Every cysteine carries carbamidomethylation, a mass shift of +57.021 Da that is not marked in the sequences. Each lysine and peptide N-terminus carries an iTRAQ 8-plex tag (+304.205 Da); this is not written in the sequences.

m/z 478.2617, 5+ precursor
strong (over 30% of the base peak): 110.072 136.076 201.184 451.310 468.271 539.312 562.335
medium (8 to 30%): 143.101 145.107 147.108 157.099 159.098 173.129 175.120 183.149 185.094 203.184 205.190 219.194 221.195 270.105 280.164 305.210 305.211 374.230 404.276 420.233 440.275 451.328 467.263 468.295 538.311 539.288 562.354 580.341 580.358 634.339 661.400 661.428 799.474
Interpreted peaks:
y1	451.310
y2	580.358
b3	562.354
b4	661.428
Imm-H	110.072
Imm-Y	136.076
cleaved tag	305.211
Best match: SLGVHIVPGDLYDHEK [probable, 90%]
PTMs: only the fixed ones; Molecular formula: C94[13C]14H171N27[15N]2O31; Precursor error: -16.1 ppm; Neutral mass: 2386.272 Da

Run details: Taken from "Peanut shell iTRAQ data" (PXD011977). The sample comes from Arachis hypogaea. Sample details: run type: fraction series; material: shell; extract: high-pH reversed-phase peptide fraction; itraq channels: mixed treatment conditions. Proteins were cut into peptides with trypsin. Instrument | TripleTOF 5600.